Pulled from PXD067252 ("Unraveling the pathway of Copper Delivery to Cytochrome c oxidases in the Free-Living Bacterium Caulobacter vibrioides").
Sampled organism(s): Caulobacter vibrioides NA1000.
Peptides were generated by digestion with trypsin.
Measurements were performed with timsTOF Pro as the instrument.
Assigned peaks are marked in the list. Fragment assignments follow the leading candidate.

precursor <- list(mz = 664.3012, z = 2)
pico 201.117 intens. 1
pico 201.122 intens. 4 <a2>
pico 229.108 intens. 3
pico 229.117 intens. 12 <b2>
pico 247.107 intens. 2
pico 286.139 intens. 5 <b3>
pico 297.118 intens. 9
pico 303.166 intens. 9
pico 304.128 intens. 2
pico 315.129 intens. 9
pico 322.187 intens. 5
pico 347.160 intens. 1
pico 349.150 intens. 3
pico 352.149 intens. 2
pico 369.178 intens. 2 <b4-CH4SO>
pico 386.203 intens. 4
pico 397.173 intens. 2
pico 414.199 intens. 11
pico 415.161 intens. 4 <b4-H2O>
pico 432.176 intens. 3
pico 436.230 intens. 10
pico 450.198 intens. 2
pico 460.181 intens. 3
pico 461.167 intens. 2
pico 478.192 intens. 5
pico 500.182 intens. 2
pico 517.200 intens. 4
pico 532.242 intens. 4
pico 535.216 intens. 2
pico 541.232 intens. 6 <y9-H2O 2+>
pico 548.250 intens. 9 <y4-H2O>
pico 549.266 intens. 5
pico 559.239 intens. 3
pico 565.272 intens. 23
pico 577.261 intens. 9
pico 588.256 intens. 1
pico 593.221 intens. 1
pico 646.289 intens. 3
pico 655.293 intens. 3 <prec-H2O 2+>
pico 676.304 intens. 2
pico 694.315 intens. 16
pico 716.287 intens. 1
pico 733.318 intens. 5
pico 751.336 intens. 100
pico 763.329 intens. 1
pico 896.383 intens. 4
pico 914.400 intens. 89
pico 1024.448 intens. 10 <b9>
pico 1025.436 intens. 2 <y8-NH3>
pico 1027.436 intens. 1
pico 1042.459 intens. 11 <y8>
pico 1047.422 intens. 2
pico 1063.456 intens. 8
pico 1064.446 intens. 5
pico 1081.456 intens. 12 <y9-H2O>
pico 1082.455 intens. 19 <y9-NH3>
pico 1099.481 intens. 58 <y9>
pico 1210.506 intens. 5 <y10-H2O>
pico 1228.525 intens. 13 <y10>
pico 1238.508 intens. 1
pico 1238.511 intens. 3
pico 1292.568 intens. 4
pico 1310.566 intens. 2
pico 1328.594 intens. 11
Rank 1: VEGM(+15.99)TIDDFER
Confidence: moderate
Observed mass: 1326.588 Da